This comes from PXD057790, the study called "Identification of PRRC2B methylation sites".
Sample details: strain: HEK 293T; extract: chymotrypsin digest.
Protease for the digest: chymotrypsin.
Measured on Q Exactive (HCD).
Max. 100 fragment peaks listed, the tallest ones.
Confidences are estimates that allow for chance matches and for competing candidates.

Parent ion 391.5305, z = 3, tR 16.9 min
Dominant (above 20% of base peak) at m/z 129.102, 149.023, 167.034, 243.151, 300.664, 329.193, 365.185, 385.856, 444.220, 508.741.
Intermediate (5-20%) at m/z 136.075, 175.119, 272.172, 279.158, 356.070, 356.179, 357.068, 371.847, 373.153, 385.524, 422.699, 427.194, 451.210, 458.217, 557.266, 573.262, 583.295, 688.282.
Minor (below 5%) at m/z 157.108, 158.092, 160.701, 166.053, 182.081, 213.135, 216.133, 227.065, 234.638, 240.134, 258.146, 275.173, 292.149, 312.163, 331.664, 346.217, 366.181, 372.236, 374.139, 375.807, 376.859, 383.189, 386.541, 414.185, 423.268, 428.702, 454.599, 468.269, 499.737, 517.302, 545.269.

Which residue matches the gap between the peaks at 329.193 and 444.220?
It works out to 115.027, which fits aspartate (D) (residue mass 115.027).

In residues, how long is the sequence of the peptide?
Peptide length = 10 residues.

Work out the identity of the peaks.
y1 175.12; y2 272.17; y4^2 243.15; y5^2 300.66; y6^2 365.19; y8^2 458.22; y9^2 508.74; b3 329.19; b4 444.22; b5 573.26; b7^2 422.70; b8^2 451.21; b9^2 499.74; y1-H2O 157.11; y1-NH3 158.09; y4-NH3 468.27; y4-NH3^2 234.64; y5-NH3 583.30; y5-NH3^2 292.15; y6-H2O^2 356.18; b3-NH3 312.16; b4-NH3 427.19; b7-NH3^2 414.19; a5 545.27; precursor-H2O^3 385.52; precursor-NH3^3 385.86

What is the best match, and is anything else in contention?
RTADEDRGPR [99%]

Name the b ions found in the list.
b3, b4, b5, b7, b8 and b9.

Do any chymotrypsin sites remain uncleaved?
It has none.